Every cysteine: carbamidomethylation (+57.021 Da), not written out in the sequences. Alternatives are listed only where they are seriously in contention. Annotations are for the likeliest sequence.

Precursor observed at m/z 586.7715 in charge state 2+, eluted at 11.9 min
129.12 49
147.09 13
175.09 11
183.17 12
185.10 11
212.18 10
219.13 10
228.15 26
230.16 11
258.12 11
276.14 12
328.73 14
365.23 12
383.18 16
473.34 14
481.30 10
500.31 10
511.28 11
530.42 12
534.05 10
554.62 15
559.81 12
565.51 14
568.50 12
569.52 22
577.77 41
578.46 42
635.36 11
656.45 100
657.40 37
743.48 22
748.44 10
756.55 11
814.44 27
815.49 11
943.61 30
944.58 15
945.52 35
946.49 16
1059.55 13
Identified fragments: y1 +K at 147.09 | y4 +EHS at 500.31 | y6 +NE at 743.48 | y7 +A at 814.44 | y8 +M at 945.52 | y8^2 at 473.34 | y9 +N at 1059.55 | y9^2 at 530.42 | b2 +IN at 228.15 | y1-H2O at 129.12 | parent-H2O^2 at 577.77 | y7 13C at 815.49 | y8 13C at 946.49
Proposed peptide: INMANEEHSK - 99%
Matched intensity: 37%
Cleavages seen: 6 of 9
Protein match: FERM domain-containing protein (A0A913X903)
Protein positions: 442-451
Species: Exaiptasia diaphana
Observed mass: 1171.528 Da

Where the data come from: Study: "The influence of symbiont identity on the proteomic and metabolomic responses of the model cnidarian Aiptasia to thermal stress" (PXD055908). This one is from Exaiptasia diaphana. The sample: material: host tissue fraction (symbionts removed). Digest: trypsin. Spectra were recorded on Orbitrap Fusion Lumos using HCD fragmentation. The fragment scans are low resolution (about ±0.5 m/z).